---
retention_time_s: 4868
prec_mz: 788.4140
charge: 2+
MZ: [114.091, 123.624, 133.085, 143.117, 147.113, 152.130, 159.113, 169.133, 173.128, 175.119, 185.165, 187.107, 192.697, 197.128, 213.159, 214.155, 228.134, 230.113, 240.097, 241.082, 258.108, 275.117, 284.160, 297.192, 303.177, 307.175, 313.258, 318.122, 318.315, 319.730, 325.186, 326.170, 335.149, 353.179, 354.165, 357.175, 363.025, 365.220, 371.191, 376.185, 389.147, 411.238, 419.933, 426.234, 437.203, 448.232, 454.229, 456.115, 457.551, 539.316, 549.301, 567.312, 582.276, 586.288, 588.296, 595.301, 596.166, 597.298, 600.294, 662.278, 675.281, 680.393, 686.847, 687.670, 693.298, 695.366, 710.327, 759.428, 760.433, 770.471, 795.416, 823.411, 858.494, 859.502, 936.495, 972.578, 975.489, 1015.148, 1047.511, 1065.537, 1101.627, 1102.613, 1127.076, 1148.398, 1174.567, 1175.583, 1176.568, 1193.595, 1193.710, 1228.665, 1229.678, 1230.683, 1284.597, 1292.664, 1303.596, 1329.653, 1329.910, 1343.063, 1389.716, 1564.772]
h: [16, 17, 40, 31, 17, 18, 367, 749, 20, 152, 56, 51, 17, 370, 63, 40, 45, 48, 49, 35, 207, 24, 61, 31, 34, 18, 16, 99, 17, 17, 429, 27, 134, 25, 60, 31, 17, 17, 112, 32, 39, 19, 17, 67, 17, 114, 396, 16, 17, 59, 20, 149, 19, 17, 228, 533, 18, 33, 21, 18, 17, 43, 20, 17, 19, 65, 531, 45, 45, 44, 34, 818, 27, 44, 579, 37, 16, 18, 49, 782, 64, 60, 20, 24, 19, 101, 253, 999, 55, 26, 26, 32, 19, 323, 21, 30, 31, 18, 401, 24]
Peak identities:
| m/z | ion |
|---|---|
| 175.119 | y1 +R |
| 335.149 | y2 +C(+57.02) |
| 448.232 | y3 +I |
| 595.301 | y4 +F |
| 710.327 | y5 +D |
| 823.411 | y6 +L |
| 936.495 | y7 +I |
| 1065.537 | y8 +E |
| 1193.595 | y9 +Q |
| 597.298 | y9 2+ |
| 1292.664 | y10 +V |
| 1389.716 | y11 +P |
| 695.366 | y11 2+ |
| 187.107 | b2 +SV |
| 284.160 | b3 +P |
| 318.122 | y2-NH3 |
| 693.298 | y5-NH3 |
| 1175.583 | y9-H2O |
| 1176.568 | y9-NH3 |
| 588.296 | y9-H2O 2+ |
| 686.847 | y11-NH3 2+ |
| 365.220 | b4-H2O |
| 159.113 | a2 |
| 169.133 | internal VP-CO |
| 197.128 | internal VP |
| 228.134 | internal VQ |
| 230.113 | internal QE-CO |
| 240.097 | internal QE-H2O |
| 258.108 | internal QE |
| 325.186 | internal PVQ |
| 353.179 | internal QEI-H2O |
| 357.175 | internal VQE |
| 371.191 | internal QEI |
| 376.185 | internal LDF |
| 454.229 | internal PVQE |
| 567.312 | internal PVQEI |
| 680.393 | internal PVQEIL |
Best match: SVPVQEILDFIC(+57.02)R
Estimated confidence: 99%
Modifications: carbamidomethylation on C12
Precursor error: +0.5 ppm
Intensity explained: 83%
Taxon: Homo sapiens
Neutral mass: 1574.813 Da
Stretches of unproven order: S1-V2

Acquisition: The sample under study is from Homo sapiens. Conditions of this sample: clinical group: histologically normal; time: adult; material: B cells; extract: basic reversed-phase peptide fractionation; method: basic reversed-phase fractionation, LTQ Orbitrap Elite; fraction: 07. Fragment ions were generated by HCD.